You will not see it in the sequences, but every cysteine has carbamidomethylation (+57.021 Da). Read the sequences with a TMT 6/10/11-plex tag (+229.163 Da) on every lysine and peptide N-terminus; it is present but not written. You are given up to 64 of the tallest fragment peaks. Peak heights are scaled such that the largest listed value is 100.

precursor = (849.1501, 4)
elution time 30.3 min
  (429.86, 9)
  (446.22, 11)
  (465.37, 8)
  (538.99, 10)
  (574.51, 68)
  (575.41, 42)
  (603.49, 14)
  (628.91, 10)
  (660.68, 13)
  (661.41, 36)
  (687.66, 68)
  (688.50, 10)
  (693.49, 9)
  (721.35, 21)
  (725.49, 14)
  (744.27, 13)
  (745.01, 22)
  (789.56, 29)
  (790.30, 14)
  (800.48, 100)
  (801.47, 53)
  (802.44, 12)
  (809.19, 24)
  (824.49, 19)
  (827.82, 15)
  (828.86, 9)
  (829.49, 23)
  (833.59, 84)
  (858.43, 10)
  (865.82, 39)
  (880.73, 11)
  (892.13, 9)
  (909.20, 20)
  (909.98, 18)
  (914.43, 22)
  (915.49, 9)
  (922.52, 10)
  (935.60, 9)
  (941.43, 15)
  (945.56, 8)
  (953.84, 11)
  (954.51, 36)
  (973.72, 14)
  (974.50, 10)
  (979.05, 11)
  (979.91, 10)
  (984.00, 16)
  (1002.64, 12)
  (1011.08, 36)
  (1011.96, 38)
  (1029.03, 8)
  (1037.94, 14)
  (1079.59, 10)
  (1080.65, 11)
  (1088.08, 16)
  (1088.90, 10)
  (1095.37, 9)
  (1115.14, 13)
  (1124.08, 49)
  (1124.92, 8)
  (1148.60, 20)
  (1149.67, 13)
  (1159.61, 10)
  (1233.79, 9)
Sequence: TDSGMHAM[+15.9949]EDQESLENPGAPHNPEPTK - 95%
Formula: C135[13C]8H223N37[15N]2O52S2
Explained intensity: 48%
Cleavages seen: 16 of 26
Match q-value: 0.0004
Protein: Protein phosphatase Slingshot homolog 2 (SSH2, Q76I76)
Species: Homo sapiens
Neutral mass: 3392.571 Da
Stretches of unproven order: T1-D2, S3-M5, D10-Q11, S13-L14, P17-G18, P20-H21, P23-E24, P25-K27
Fragment assignments: 429.86 -> b6²⁺; 446.22 -> b2; 465.37 -> b7²⁺; 538.99 -> b8²⁺; 574.51 -> y3; 603.49 -> b9²⁺; 687.66 -> y11²⁺; 721.35 -> b5; 789.56 -> b12²⁺; 800.48 -> y5; 801.47 -> y5 isotope; 809.19 -> y13²⁺; 858.43 -> b6; 865.82 -> y14²⁺ or b22³⁺; 909.20 -> y15²⁺; 914.43 -> y6; 915.49 -> y6 isotope; 953.84 -> b15²⁺; 973.72 -> y16²⁺; 1011.08 -> b16²⁺; 1088.08 -> b18²⁺; 1095.37 -> y18²⁺; 1148.60 -> y8; 1149.67 -> y8 isotope; 1159.61 -> y19²⁺

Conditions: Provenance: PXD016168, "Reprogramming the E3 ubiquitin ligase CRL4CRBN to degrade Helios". The sample was sourced from Homo sapiens. Proteolytic enzyme: trypsin. Fragmentation by CID; spectra measured on Orbitrap Fusion Lumos. Low-resolution MS/MS; allow 0.5 m/z on fragment masses.